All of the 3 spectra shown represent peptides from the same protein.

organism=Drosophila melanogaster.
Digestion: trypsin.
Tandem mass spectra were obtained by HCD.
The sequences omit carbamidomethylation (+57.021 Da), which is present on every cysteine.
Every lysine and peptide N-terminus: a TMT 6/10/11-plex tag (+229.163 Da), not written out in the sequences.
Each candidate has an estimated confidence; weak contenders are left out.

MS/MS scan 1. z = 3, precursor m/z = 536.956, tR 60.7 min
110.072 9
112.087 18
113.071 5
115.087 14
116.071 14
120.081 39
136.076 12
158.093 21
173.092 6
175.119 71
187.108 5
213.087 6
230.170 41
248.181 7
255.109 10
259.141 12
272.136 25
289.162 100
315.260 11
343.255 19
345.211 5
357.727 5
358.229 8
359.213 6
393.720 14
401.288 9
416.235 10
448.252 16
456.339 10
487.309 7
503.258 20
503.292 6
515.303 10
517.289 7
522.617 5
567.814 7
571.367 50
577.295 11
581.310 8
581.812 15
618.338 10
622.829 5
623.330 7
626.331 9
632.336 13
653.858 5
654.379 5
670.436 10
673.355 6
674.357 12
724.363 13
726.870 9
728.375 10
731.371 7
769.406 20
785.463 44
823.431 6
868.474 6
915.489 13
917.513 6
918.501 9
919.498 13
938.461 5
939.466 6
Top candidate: EGVRDVFETATR (very high)
Fragment matches:
112.087,immonium R-NH3
120.081,immonium F
158.093,y1-NH3
175.119,y1
230.170,intact tag
259.141,y2-NH3
359.213,b1
393.720,b5²⁺
416.235,b2
448.252,y4
487.309,a3
515.303,b3
577.295,y5
581.310,b8²⁺
622.829,b9-H2O²⁺
623.330,b9-H2O²⁺ iso1
654.379,b4-NH3
724.363,y6
769.406,b5-NH3
823.431,y7
868.474,b6-NH3
938.461,y8

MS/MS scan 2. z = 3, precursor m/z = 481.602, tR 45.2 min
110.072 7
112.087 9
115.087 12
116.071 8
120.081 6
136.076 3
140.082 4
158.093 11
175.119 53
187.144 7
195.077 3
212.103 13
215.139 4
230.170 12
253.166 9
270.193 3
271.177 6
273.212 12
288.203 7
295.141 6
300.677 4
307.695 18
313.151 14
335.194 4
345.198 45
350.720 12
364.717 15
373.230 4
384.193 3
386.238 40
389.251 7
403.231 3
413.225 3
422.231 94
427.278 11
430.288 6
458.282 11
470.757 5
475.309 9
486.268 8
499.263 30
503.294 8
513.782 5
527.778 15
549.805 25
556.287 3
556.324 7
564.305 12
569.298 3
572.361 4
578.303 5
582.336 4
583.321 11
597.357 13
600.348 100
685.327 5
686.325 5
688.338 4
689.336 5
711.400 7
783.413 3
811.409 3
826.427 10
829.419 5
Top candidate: DLRNDPNTIR (very high)
Fragment matches:
112.087,immonium R-NH3
158.093,y1-NH3
175.119,y1
187.144,int. TI-CO
212.103,int. PN
215.139,int. TI
230.170,intact tag
270.193,y2-H2O
271.177,y2-NH3
288.203,y2
295.141,int. PNT-H2O
300.677,y5²⁺
307.695,b3²⁺
313.151,int. PNT
345.198,b1
364.717,b4²⁺
389.251,y3
413.225,b5-H2O²⁺
422.231,b5²⁺
430.288,a2
458.282,b2
470.757,b6²⁺
486.268,y4-NH3
499.263,int. LRND
503.294,y4
527.778,b7²⁺
549.805,y9²⁺
569.298,b8-H2O²⁺
578.303,b8²⁺
582.336,y5-H2O
583.321,y5-NH3
597.357,b3-NH3
600.348,y5
711.400,b4-NH3
811.409,y7-H2O
826.427,b5-NH3
829.419,y7

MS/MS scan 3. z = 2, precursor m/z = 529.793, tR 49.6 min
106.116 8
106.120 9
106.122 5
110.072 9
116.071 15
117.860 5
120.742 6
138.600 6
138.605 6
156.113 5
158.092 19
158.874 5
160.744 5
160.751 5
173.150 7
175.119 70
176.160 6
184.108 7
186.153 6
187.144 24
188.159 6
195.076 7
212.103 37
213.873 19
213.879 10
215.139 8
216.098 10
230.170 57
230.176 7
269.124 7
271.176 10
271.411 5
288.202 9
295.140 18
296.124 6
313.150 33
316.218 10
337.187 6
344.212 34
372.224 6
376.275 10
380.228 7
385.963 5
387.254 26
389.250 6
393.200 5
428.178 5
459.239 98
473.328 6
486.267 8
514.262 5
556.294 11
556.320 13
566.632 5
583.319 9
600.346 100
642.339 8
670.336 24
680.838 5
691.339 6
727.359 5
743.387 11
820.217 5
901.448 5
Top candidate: NDPNTIR (very high)
Fragment matches:
158.092,y1-NH3
175.119,y1
184.108,int. PN-CO
187.144,int. TI-CO
212.103,int. PN
215.139,int. TI
216.098,int. NT
230.170,intact tag
271.176,y2-NH3
288.202,y2
295.140,int. PNT-H2O
313.150,int. PNT
316.218,a1
344.212,b1
372.224,y3-NH3
389.250,y3
428.178,int. DPNT
459.239,b2
486.267,y4-NH3
556.294,b3
583.319,y5-NH3
600.346,y5
642.339,a4
670.336,b4

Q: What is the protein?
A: Ras-like GTP-binding protein Rho1 (Rho1, P48148).

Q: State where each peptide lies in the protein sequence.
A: DLRNDPNTIR (120-129), NDPNTIR (123-129), EGVRDVFETATR (165-176).

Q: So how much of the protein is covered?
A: Coverage = 22/192 residues = 11%.